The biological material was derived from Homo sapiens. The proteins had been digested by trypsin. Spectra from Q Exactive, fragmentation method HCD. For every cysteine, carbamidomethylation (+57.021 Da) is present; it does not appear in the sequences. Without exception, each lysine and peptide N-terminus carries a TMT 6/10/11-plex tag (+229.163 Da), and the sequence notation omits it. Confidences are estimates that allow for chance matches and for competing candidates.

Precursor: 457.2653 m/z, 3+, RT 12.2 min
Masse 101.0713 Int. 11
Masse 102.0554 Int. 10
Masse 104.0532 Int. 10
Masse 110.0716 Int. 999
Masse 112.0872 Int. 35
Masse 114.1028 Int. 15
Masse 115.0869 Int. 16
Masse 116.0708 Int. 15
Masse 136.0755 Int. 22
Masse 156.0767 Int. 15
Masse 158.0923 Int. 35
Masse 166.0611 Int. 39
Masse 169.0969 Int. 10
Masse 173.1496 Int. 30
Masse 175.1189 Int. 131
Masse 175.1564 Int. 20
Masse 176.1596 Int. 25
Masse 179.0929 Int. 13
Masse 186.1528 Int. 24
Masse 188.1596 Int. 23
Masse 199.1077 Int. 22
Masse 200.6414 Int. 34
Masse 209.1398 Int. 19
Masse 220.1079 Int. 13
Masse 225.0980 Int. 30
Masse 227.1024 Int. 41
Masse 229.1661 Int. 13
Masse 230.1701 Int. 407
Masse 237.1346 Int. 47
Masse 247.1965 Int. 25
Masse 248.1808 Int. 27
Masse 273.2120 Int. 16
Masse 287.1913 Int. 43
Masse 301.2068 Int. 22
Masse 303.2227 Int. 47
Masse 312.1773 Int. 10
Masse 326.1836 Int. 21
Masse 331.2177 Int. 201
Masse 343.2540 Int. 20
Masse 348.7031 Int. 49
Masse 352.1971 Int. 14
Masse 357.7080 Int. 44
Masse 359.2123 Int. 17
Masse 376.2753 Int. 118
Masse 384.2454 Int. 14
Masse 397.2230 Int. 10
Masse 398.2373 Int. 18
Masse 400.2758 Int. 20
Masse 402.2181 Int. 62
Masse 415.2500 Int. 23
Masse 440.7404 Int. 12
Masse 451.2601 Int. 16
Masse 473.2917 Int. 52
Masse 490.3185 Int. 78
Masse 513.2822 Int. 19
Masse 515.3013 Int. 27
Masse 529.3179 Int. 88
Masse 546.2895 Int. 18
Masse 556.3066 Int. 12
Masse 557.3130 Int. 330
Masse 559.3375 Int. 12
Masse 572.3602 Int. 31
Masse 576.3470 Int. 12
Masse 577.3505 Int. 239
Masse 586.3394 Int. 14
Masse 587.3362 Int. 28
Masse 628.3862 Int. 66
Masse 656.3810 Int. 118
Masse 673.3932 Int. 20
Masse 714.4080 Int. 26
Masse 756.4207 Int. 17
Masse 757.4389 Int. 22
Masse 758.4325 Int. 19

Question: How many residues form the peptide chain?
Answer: 8 amino acid residues.

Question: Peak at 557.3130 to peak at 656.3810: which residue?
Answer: A difference of 99.0680 is observed; it matches valine (V), residue mass 99.0684.

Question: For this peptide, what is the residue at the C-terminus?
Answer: Lysine (K)

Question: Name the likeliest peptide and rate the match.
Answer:
1) TPEVHSNK (99%)

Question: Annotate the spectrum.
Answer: immonium H 110.0716, tag ion 230.1701, b3 557.3130, y3 577.3505, b1 331.2177, y1 376.2753, b4 656.3810, a3 529.3179, y2 490.3185, a4 628.3862, y2-17 473.2917, y4-18^2 348.7031, a1 303.2227, int(VH) 237.1346, y4^2 357.7080, int(PE) 227.1024, int(HS) 225.0980, y4 714.4080, int(PE-28) 199.1077, a2 400.2758, int(VH-28) 209.1398, y5-18^2 398.2373, precursor-18^3 451.2601, y3-18 559.3375, b6^2 440.7404, b5^2 397.2230, immonium E 102.0554

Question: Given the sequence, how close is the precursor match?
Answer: The error is -1.9 ppm, given a calculated m/z of 457.2662.

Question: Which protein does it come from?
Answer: Collagen alpha-3(VI) chain (COL6A3, P12111), residues 630 to 637.